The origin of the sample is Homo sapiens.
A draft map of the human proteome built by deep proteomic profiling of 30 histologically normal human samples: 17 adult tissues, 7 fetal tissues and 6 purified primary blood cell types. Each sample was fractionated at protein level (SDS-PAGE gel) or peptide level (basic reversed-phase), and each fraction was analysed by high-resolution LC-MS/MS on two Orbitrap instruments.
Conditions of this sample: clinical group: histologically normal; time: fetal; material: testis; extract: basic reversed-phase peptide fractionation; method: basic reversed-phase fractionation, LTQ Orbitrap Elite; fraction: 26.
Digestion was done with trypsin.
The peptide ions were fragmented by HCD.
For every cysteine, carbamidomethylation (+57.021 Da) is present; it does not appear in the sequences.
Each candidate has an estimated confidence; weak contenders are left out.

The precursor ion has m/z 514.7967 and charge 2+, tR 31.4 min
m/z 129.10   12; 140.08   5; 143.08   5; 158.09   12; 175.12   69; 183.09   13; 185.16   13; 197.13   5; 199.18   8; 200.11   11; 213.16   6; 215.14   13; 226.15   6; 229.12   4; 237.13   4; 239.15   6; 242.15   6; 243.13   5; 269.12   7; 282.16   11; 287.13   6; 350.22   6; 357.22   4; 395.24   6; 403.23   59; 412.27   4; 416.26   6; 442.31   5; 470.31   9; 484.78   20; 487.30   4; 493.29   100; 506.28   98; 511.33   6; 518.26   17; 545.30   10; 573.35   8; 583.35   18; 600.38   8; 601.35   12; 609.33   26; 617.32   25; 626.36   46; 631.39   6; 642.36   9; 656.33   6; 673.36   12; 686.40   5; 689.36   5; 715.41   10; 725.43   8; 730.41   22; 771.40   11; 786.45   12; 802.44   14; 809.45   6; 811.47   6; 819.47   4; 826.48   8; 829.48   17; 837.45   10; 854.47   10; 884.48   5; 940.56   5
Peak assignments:
y1-NH3 158.09
y1 175.12
int. VL-CO 185.16
b1 200.11
int. VL 213.16
int. VE 229.12
b2-NH3 282.16
y2-NH3 287.13
b3-NH3 395.24
y3 403.23
b3 412.27
precursor-NH3^2 506.28
b4 511.33
y4 518.26
b5-NH3 609.33
y5 617.32
b5 626.36
b6 725.43
y6 730.41
y7-H2O 811.47
a7 826.48
y7 829.48
b7-NH3 837.45
b7 854.47
Proposed peptide: (carb)-RVLVDVER
Probability: 99%
Molecular formula: C43H77N15O14
Calculated mass: 1027.5774 Da
Matched intensity: 55%
Source protein: U1 small nuclear ribonucleoprotein 70 kDa (SNRNP70, P08621)
Protein positions: 173-180
Neutral mass: 1027.579 Da
Residues whose order the peaks leave open: none